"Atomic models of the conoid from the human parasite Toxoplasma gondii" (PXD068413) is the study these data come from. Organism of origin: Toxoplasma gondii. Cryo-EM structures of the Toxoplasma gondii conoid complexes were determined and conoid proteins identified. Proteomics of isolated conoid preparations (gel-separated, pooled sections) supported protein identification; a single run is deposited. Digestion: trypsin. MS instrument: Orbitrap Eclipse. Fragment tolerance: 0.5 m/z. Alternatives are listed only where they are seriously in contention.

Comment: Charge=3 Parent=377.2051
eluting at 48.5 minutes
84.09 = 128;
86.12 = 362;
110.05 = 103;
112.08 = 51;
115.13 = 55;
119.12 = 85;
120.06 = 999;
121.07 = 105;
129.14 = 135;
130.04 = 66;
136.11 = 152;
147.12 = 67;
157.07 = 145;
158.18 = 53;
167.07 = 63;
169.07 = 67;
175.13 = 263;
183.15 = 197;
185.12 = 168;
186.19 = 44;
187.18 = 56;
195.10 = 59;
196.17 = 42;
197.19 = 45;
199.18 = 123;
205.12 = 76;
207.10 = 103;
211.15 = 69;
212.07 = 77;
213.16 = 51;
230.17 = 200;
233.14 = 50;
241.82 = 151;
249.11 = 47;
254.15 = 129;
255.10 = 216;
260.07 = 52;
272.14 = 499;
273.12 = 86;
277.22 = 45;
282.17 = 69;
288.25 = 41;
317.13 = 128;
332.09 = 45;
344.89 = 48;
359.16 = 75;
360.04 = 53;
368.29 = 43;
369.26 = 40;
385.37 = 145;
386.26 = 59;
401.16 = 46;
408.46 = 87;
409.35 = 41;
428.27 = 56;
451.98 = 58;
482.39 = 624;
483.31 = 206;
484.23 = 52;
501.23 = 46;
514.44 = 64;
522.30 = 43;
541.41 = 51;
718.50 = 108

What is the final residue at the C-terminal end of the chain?
Arginine [R].

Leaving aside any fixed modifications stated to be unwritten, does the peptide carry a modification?
No, nothing to report.

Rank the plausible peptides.
1. TQSPSFPLPR | confident

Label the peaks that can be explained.
175.13	y1
272.14	y2
385.37	y3
482.39	y4
241.82	y4²⁺
230.17	b2
317.13	b3
501.23	b5
157.07	y1-H2O
254.15	y2-H2O
255.10	y2-NH3
86.12	imm(L/I)
120.06	imm(F)
483.31	y4 M+1

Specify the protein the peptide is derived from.
Uncharacterized protein (TGME49_266630, A0A125YLZ6), residues 217 to 226.

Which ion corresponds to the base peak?
The annotation at m/z 120.06 is imm(F), which stands for the immonium ion of phenylalanine.

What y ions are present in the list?
y1, y2, y3 and y4.